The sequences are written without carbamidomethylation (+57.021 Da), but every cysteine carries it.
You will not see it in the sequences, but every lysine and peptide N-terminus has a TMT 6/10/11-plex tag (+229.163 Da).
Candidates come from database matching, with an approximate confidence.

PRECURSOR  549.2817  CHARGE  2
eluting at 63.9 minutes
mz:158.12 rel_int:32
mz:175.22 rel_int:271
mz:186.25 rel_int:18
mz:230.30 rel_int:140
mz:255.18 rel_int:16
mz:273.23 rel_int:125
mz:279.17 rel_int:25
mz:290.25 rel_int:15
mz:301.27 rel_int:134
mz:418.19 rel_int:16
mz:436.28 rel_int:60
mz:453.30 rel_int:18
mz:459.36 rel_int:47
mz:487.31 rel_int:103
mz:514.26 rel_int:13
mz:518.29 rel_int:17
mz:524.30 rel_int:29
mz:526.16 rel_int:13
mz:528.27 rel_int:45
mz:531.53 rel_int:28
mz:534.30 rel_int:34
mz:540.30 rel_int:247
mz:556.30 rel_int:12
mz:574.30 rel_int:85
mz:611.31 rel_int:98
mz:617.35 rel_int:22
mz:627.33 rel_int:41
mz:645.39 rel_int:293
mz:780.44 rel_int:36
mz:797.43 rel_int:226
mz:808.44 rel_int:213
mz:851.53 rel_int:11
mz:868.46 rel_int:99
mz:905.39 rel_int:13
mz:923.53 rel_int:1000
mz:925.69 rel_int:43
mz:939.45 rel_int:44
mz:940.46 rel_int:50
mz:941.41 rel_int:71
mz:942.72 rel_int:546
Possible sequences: {"AWSAYDR": "almost certain"}
Modifications: only the fixed ones | Molecular formula: C47[13C]4H73N12[15N]O14 | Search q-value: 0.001 | Protein match: E3 ubiquitin-protein ligase HERC2 (PAPYR_6903, A0ABQ8UH86) | Species: Paratrimastix pyriformis | Order not shown by the fragments: none
Fragment matches: y1 = 175.22, y2 = 290.25, y3 = 453.30, y4 = 524.30, y5 = 611.31, y6 = 797.43, b1 = 301.27, b2 = 487.31, b3 = 574.30, b4 = 645.39, b5 = 808.44, b6 = 923.53, y1-NH3 = 158.12, y3-NH3 = 436.28, b3-H2O = 556.30, b4-H2O = 627.33, a1 = 273.23, a2 = 459.36, a4 = 617.35, prec-H2O^2 = 540.30

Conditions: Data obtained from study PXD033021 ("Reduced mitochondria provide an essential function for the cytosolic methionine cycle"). Sample from Paratrimastix pyriformis. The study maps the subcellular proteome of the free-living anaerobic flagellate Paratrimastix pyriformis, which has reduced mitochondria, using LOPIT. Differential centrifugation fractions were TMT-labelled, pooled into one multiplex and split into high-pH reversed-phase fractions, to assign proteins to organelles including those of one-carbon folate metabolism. Sample details: material: cells; tmt channels: differential centrifugation subcellular fractions (LOPIT). Digestion was done with trypsin. The instrument was Orbitrap Fusion, and the fragmentation method was CID. Fragment masses are of low resolution, good to about 0.5 m/z.